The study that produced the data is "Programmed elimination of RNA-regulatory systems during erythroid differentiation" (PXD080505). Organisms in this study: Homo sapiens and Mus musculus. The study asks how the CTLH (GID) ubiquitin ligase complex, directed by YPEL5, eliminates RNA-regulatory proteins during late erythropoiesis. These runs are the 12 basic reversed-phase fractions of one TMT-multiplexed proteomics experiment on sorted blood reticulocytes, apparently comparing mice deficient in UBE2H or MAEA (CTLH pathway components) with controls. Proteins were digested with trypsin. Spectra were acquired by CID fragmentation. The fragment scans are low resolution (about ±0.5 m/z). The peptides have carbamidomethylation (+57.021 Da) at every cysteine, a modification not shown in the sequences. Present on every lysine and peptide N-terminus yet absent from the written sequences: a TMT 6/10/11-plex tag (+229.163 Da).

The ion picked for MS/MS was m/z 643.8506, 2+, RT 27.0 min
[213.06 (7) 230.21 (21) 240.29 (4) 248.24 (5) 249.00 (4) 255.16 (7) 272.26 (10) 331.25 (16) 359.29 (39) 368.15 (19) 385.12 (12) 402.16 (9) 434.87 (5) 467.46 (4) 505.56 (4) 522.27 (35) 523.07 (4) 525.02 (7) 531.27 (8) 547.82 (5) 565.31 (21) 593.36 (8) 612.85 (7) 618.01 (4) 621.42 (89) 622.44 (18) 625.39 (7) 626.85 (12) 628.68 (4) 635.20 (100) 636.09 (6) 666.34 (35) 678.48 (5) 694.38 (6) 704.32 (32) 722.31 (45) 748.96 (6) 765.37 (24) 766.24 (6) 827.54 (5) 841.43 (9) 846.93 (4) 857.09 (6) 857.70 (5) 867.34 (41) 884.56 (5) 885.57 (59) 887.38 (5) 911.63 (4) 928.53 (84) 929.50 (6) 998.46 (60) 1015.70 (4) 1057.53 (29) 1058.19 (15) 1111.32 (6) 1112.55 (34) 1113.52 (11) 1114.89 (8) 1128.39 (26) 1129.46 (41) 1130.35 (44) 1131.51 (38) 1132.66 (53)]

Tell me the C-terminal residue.
Arginine, symbol R.

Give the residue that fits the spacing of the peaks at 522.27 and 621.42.
The residue mass of valine (V) is 99.07, which matches the gap of 99.15.

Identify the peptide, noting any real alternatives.
EYVTYLNR
Probability correct: 99%

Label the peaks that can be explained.
402.16: y3+
565.31: y4+
666.34: y5+
765.37: y6+
928.53: y7+
359.29: b1+
522.27: b2+
621.42: b3+
722.31: b4+
885.57: b5+
998.46: b6+
1112.55: b7+
272.26: y2-NH3+
385.12: y3-NH3+
704.32: b4-H2O+
331.25: a1+
593.36: a3+
694.38: a4+
635.20: prec-H2O++
622.44: b3+ isotope
766.24: y6+ isotope
929.50: y7+ isotope
1113.52: b7+ isotope

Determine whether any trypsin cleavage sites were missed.
Missed cleavages: none.

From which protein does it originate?
Kell blood group glycoprotein homolog (Kel, Q9EQF2, Mus musculus), residues 230 to 237.